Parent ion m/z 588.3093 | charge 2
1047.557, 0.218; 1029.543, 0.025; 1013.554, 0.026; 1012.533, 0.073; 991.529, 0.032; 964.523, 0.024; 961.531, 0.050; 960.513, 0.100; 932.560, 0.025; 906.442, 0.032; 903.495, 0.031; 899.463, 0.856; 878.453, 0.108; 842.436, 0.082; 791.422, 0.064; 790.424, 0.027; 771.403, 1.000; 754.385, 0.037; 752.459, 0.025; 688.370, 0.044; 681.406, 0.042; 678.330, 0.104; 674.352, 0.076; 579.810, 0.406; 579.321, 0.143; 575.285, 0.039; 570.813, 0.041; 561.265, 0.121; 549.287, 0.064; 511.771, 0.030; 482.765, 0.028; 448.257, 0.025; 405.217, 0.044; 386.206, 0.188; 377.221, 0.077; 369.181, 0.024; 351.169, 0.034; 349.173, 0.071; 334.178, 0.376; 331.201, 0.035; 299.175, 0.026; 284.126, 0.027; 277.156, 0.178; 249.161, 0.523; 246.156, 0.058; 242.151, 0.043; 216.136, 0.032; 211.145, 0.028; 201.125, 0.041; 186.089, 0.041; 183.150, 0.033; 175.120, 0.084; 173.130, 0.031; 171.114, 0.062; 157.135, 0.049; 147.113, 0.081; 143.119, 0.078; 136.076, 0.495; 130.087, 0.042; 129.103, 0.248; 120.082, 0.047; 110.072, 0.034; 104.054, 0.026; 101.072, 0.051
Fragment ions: [(175.120, "y1 +R"), (246.156, "y2 +A"), (561.265, "y5 +GEE"), (674.352, "y6 +L"), (771.403, "y7 +P"), (386.206, "y7++"), (842.436, "y8 +A"), (899.463, "y9 +G"), (277.156, "b2 +YL"), (334.178, "b3 +G"), (405.217, "b4 +A"), (754.385, "y7-NH3"), (249.161, "a2"), (377.221, "a4"), (143.119, "internal-LG-CO"), (171.114, "internal-LG"), (183.150, "internal-PL-CO"), (211.145, "internal-PL"), (242.151, "internal-LGA"), (136.076, "imm(Y)")]
Shortlist:
1. YLGAPLGEEAR (99%)
PTMs: none | Calculated mass: 1174.5982 Da | Precursor error: +4.9 ppm | Observed mass: 1174.604 Da

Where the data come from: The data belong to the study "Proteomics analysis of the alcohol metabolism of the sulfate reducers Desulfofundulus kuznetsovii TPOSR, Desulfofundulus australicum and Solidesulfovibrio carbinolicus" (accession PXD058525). Experimental condition: material: cells; genotype: wild type; treatment: electron donor: methanol; dose: 20 mM; medium: sulfate basal medium with cobalt and vitamin B12; time: mid-exponential phase. enzyme=trypsin. How were the spectra acquired? On Orbitrap Exploris 480, using HCD.